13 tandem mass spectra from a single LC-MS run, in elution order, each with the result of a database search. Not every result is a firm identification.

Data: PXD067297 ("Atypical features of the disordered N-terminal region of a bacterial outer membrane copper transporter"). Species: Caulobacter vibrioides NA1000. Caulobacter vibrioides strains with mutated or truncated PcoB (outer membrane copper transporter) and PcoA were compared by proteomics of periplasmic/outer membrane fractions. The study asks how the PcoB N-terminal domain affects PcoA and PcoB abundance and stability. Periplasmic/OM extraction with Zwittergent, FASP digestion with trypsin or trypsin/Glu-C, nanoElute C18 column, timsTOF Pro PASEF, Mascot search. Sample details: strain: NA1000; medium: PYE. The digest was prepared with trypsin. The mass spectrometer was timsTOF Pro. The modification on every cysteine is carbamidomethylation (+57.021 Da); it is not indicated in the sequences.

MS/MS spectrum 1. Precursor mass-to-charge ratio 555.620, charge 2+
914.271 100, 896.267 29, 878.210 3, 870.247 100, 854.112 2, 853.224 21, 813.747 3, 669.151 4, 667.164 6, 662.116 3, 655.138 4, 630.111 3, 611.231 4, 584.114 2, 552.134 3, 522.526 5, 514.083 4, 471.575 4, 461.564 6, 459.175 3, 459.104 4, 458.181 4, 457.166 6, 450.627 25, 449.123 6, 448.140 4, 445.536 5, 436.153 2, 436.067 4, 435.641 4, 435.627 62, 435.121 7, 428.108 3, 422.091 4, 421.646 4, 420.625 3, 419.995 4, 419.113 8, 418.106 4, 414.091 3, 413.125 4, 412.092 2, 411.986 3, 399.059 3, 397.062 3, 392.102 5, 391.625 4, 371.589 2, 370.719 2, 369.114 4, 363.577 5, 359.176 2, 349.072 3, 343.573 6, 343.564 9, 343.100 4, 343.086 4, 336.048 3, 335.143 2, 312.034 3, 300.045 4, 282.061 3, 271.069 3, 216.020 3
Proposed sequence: unidentified

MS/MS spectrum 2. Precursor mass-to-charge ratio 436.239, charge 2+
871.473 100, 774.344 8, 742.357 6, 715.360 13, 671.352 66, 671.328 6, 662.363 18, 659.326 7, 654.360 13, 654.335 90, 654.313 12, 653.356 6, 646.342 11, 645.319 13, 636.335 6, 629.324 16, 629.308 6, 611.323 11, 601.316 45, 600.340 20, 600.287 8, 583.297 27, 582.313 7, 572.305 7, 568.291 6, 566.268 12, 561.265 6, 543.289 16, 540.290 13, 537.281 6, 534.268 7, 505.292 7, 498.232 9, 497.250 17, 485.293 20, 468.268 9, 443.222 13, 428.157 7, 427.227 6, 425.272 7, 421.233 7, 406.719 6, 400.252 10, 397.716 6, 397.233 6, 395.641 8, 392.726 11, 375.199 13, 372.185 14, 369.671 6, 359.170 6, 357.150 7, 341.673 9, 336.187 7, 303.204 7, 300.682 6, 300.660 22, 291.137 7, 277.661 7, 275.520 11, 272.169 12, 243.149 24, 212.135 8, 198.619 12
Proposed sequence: no peptide assigned

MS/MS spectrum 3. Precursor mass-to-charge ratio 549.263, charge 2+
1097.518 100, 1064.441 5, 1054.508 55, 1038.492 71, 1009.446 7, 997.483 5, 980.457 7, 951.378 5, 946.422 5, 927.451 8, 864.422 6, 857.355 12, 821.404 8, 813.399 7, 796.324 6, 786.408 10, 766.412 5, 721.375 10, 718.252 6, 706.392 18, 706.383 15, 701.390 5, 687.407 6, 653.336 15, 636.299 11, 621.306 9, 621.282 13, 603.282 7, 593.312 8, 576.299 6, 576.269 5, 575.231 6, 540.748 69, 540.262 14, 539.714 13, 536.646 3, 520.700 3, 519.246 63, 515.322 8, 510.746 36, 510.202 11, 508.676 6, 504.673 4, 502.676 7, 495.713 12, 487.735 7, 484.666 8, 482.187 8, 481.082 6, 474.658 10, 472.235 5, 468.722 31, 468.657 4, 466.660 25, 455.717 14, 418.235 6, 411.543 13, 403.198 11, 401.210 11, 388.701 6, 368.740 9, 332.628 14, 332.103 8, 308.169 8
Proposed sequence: no confident match

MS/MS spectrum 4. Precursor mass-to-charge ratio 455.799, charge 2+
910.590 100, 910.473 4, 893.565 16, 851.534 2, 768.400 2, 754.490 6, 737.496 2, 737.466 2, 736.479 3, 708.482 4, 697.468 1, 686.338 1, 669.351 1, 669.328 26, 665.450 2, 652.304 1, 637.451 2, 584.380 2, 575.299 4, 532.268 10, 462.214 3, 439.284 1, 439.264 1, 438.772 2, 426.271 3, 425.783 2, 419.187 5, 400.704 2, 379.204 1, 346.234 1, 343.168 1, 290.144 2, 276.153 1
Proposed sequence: RGLKPLAR
Assignment confidence: probable, 90%
Mods: none
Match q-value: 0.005
Taxon: Caulobacter vibrioides
Fragment ions: 910.59 p | 754.49 y(7) | 708.48 a(7) | 736.48 b(7) | 737.47 y(7)-17 | 584.38 y(5) | 697.47 y(6) | 439.26 y(4)-17

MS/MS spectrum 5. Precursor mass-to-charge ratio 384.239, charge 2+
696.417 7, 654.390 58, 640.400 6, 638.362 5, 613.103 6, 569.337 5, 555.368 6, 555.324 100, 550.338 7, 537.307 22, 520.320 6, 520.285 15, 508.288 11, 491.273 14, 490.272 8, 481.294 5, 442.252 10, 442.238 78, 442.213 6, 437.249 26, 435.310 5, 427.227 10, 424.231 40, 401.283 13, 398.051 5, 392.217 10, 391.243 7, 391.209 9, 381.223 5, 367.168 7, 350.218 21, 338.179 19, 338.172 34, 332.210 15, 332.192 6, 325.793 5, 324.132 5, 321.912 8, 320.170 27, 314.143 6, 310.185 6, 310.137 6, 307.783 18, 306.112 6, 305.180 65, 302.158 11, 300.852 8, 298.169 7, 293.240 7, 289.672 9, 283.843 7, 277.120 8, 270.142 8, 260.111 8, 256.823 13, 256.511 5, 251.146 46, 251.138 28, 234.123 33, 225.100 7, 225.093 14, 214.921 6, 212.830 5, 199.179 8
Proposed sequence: LVLHSAK
Assignment confidence: probable, 90%
Mods: none
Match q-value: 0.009
Taxon: Caulobacter vibrioides
Fragment ions: 555.32 y(5) | 442.24 y(4) | 305.18 y(3) | 654.39 y(6) | 424.23 y(4)-18 | 320.17 int. LHS-18 | 437.25 int. VLHS | 537.31 y(5)-18 | 350.22 int. VLH | 338.18 int. LHS

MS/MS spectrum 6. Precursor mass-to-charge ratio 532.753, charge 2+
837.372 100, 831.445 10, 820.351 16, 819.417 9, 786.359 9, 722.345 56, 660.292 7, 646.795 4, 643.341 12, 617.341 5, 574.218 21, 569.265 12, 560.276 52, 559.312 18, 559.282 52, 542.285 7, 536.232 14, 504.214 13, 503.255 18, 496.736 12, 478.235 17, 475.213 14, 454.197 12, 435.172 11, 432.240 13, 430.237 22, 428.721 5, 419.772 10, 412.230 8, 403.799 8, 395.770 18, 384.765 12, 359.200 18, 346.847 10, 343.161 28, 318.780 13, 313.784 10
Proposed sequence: no reliable match

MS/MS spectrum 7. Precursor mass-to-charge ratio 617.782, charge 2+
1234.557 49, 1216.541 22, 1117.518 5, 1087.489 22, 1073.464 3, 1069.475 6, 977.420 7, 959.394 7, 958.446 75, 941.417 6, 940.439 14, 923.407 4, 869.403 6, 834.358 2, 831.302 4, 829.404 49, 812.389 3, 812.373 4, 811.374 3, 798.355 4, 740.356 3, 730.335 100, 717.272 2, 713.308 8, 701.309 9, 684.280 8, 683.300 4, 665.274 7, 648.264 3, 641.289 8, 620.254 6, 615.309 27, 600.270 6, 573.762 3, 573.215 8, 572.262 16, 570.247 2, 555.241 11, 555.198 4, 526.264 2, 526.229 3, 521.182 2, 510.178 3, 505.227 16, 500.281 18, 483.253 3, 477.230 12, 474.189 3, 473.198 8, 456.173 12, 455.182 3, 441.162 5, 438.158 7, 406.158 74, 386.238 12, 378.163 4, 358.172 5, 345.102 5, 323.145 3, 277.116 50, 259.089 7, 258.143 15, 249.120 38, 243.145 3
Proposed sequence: FEDLDVEPDR
Assignment confidence: unlikely, 35%
Fragment ions: 730.34 y(6) | 958.45 y(8) | 277.12 b(2) | 1234.56 p | 249.12 a(2) | 615.31 y(5) | 1087.49 y(9) | 505.23 b(4) | 940.44 y(8)-18 | 477.23 a(4) | 701.31 b(6)-18 | 713.31 y(6)-17 | 620.25 b(5) | 1069.48 y(9)-18 | 941.42 y(8)-17

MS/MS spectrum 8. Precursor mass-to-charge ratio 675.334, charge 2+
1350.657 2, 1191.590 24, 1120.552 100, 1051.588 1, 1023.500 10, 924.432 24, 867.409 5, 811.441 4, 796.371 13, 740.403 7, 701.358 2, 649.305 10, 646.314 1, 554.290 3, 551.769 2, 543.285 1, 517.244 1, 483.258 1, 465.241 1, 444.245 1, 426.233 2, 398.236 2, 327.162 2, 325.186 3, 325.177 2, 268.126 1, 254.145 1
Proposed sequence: unknown

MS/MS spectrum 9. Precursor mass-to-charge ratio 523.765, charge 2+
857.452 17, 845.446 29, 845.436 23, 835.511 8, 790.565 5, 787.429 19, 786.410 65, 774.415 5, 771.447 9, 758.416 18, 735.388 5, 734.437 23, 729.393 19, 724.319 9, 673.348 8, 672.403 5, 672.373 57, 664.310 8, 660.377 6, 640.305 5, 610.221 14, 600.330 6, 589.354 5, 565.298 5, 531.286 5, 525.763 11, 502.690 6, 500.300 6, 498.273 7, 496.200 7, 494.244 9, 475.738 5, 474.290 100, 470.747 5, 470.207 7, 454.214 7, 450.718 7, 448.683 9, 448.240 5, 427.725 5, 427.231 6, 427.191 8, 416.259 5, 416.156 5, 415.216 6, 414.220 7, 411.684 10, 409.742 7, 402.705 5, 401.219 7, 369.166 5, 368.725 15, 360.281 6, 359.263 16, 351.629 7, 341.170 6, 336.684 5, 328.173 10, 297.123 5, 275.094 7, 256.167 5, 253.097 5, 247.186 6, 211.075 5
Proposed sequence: no reliable match

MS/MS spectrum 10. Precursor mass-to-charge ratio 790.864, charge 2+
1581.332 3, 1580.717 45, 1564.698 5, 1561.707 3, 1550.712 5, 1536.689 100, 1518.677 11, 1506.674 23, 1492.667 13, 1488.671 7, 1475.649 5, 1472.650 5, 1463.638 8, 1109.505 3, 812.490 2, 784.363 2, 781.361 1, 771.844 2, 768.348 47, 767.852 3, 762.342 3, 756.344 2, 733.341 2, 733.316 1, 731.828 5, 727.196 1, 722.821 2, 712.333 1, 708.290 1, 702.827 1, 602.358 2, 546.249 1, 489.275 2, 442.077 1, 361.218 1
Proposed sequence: none found

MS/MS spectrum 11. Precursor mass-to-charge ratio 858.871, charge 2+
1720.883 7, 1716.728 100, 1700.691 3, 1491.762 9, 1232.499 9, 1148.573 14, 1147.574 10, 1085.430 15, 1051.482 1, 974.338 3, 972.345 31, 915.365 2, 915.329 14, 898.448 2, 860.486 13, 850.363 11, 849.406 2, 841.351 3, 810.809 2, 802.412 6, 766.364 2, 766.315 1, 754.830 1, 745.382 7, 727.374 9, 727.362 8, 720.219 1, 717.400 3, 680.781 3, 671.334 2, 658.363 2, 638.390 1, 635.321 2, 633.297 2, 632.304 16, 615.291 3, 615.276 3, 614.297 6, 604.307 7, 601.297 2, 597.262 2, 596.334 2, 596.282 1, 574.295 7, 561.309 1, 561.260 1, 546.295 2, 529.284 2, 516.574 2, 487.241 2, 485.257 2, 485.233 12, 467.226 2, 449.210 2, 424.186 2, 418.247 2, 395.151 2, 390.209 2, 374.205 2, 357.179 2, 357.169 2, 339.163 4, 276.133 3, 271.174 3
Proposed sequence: unassigned

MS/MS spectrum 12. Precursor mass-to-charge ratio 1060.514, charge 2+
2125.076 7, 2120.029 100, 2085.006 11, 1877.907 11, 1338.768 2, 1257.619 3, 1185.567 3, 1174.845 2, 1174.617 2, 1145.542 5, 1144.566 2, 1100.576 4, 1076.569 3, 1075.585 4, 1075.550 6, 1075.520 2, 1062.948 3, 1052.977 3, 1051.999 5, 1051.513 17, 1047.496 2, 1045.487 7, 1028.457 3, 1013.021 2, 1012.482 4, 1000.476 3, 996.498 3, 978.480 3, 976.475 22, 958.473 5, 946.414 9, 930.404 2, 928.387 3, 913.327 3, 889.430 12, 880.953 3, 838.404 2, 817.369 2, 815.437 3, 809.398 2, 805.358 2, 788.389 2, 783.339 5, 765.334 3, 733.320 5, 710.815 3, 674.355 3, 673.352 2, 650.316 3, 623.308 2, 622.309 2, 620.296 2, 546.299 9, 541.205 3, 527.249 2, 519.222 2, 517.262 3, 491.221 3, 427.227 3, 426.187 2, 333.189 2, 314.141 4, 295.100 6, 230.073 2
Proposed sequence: unknown

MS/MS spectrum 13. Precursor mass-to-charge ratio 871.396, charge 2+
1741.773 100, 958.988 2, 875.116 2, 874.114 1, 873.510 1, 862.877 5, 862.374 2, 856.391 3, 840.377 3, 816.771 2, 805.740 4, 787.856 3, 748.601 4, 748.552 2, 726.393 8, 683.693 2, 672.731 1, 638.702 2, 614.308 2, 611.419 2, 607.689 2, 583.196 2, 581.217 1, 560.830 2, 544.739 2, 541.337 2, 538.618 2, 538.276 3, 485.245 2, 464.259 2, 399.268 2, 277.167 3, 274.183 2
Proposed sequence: not identified